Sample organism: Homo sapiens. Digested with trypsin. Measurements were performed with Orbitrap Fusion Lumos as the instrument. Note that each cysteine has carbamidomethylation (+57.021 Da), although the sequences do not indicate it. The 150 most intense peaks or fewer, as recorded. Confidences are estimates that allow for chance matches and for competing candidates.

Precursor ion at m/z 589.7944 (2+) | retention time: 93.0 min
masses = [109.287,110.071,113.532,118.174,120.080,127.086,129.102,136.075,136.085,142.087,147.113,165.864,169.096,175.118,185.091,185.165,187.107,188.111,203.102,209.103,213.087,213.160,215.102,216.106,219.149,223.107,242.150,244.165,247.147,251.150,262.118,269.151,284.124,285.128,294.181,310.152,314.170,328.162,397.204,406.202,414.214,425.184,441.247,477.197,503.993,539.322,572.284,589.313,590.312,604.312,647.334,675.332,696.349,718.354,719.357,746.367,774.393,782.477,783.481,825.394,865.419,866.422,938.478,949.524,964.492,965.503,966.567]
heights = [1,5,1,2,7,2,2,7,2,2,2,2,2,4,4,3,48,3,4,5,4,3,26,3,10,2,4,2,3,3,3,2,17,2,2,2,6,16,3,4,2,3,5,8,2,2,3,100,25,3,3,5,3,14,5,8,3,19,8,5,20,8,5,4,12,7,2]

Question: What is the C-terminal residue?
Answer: Threonine, i.e. T.

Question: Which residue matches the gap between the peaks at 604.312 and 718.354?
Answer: Measured gap 114.042 versus residue mass 114.043: a match to asparagine (N).

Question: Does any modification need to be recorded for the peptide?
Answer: No modification to report.

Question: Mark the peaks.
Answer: imm(H) at 110.071 | imm(F) at 120.080 | imm(Y) at 136.075 | a2 at 187.107 | a2 13C at 188.111 | HA internal at 209.103 | b2 at 215.102 | b2 13C at 216.106 | VF-CO internal at 219.149 | VF internal at 247.147 | LH internal at 251.150 | FN internal at 262.118 | y3-H2O at 310.152 | b3 at 314.170 | y3 at 328.162 | YLH internal at 414.214 | FNY internal at 425.184 | y4 at 441.247 | y5 at 604.312 | y6 at 718.354 | y6 13C at 719.357 | y7 at 865.419 | y7 13C at 866.422 | y8 at 964.492 | y8 13C at 965.503

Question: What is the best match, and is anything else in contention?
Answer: DVVFNYLHAT - 99%

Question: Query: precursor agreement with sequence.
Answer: With a calculated m/z of 589.7957, the error comes to -2.1 ppm.

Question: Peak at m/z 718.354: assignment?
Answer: The signal at m/z 718.354 is annotated y6: the last 6 residues (NYLHAT), charge 1+.

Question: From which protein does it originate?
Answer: Cytochrome b-c1 complex subunit 1, mitochondrial (UQCRC1, P31930), residues 181 to 190.